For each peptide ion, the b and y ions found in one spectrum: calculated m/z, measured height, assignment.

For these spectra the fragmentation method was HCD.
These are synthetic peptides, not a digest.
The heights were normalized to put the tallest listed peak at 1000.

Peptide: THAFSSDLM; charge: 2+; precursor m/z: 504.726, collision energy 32
* 150.058:896 [y1]
* 239.114:416 [b2]
* 263.142:154 [y2]
* 272.629:9 [b5 2+]
* 310.151:446 [b3]
* 457.219:176 [b4]
* 544.251:115 [b5]
* 631.283:40 [b6]
* 746.310:1000 [b7]
* 859.394:144 [b8]

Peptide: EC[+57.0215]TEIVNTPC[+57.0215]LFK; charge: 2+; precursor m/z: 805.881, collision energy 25
* 147.113:73 [y1]
* 290.081:262 [b2]
* 294.181:128 [y2]
* 391.128:107 [b3]
* 407.265:40 [y3]
* 520.171:244 [b4]
* 546.299:13 [y9 2+]
* 567.296:23 [y4]
* 610.821:5 [y10 2+]
* 633.255:184 [b5]
* 661.345:21 [y11 2+]
* 664.349:521 [y5]
* 732.323:90 [b6]
* 741.360:17 [y12 2+]
* 765.396:264 [y6]
* 846.366:20 [b7]
* 879.439:806 [y7]
* 947.414:45 [b8]
* 978.508:1000 [y8]
* 1091.592:388 [y9]
* 1220.634:177 [y10]
* 1317.581:9 [b11]
* 1321.682:276 [y11]
* 1464.650:12 [b12]

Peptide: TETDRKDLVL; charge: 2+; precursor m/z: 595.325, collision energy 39
* 132.102:219 [y1]
* 231.098:448 [b2]
* 231.170:131 [y2]
* 332.145:41 [b3]
* 423.701:352 [b7 2+]
* 447.172:19 [b4]
* 480.243:112 [b8 2+]
* 603.273:112 [b5]
* 731.368:120 [b6]
* 743.477:83 [y6]
* 846.395:1000 [b7]
* 1058.548:47 [b9]
* 1088.595:35 [y9]

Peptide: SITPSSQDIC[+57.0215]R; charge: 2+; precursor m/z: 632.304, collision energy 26
* 175.119:44 [y1]
* 201.123:330 [b2]
* 302.171:242 [b3]
* 335.150:32 [y2]
* 433.195:15 [y7 2+]
* 448.234:32 [y3]
* 481.722:1000 [y8 2+]
* 532.245:685 [y9 2+]
* 563.261:47 [y4]
* 691.319:39 [y5]
* 778.351:80 [y6]
* 865.383:90 [y7]
* 962.436:549 [y8]
* 1063.484:138 [y9]

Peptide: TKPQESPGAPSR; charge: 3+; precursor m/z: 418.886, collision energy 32
* 175.119:172 [y1]
* 180.106:155 [y3 2+]
* 215.624:9 [y4 2+]
* 228.134:7 [b4 2+]
* 230.150:105 [b2]
* 262.151:122 [y2]
* 292.656:396 [b5 2+]
* 292.661:396 [y6 2+]
* 327.203:6 [b3]
* 336.172:21 [b6 2+]
* 336.177:21 [y7 2+]
* 359.204:733 [y3]
* 413.209:26 [b8 2+]
* 430.241:195 [y4]
* 455.261:25 [b4]
* 487.262:856 [y5]
* 497.254:8 [b10 2+]
* 513.254:20 [y10 2+]
* 577.302:7 [y11 2+]
* 584.304:1000 [b5]
* 584.315:1000 [y6]
* 671.336:172 [b6]
* 671.347:172 [y7]
* 800.390:89 [y8]
* 825.410:83 [b8]
* 896.447:6 [b9]
* 928.448:35 [y9]

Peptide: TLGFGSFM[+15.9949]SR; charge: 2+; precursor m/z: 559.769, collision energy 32
* 175.119:198 [y1]
* 215.139:433 [b2]
* 262.151:40 [y2]
* 272.160:278 [b3]
* 409.186:31 [y3]
* 556.255:78 [y4]
* 643.287:91 [y5]
* 700.308:540 [y6]
* 847.377:144 [y7]
* 904.398:1000 [y8]